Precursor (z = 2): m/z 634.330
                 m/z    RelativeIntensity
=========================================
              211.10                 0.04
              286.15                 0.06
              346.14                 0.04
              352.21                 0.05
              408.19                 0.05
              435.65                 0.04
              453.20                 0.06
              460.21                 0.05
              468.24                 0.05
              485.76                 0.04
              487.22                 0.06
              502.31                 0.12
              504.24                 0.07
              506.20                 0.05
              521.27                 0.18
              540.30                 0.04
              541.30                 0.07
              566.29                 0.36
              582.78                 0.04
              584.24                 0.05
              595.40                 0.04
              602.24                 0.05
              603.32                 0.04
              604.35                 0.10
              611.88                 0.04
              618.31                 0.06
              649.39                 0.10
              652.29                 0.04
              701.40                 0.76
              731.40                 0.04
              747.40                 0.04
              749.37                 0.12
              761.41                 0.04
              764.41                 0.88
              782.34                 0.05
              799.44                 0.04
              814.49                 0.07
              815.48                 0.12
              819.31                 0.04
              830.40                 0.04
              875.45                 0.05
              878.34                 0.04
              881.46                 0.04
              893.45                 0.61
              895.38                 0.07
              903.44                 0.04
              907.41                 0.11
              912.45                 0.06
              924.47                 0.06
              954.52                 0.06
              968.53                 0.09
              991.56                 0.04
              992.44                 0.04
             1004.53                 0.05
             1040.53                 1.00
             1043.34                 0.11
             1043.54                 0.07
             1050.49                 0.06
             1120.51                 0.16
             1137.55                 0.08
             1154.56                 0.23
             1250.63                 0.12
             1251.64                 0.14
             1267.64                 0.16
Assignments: 649.39 (y5), 764.41 (y6), 893.45 (y7), 1040.53 (y8), 1154.56 (y9), 504.24 (b4), 895.38 (b7), 875.45 (y7-H2O), 211.10 (b2-NH3), 487.22 (b4-NH3), 602.24 (b5-NH3), 878.34 (b7-NH3)
Leading candidate: LNFEDFELLK (prob. 99%)
Calculated monoisotopic mass: 1266.6496 Da
Bonds covered: 6 of 9
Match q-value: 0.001
Protein match: non-specific serine/threonine protein kinase (PDIGIT_LOCUS10793, A0A9W4ULT2)
Measured neutral mass: 1266.645 Da
Residues the ladder does not order: F6-E7, L8-K10

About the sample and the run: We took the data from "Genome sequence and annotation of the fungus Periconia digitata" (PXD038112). The sample originates from Periconia digitata. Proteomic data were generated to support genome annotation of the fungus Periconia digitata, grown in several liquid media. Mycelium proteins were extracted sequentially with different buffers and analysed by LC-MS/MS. Experimental condition: strain: Y3 (CNCM I-4278); material: mycelium. The digesting enzyme was trypsin. Which instrument? timsTOF Pro.